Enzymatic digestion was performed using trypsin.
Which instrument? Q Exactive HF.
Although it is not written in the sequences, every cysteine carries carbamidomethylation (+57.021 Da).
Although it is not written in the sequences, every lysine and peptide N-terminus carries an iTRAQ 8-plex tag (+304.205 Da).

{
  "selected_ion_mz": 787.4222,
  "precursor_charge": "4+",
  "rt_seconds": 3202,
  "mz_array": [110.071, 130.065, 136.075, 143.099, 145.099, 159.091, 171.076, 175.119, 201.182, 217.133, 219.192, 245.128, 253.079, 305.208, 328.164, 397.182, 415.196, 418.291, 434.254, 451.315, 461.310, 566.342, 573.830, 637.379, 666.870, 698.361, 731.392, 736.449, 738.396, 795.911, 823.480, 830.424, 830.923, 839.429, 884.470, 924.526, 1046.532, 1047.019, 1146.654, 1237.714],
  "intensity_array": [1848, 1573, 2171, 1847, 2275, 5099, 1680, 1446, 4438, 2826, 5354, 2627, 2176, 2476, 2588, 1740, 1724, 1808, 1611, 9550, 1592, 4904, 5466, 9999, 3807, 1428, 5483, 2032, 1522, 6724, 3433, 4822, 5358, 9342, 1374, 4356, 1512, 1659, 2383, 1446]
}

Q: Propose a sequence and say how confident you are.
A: RPVVNFEWEESPFTSITSVADK
Match confidence: confident

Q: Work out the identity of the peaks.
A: 159.091 Imm-W | 217.133 int(PF-CO) | 245.128 int(PF) | 451.315 y1 | 461.310 b1 | 566.342 y2 | 573.830 b7++ | 637.379 y3 | 666.870 b8++ | 731.392 b9++ | 736.449 y4 | 795.911 b10++ | 823.480 y5 | 830.424 b11-H2O++ | 830.923 b11-H2O++ 13C | 839.429 b11++ | 924.526 y6 | 1047.019 b15-NH3++ | 1146.654 b7

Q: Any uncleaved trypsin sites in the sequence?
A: No missed cleavages.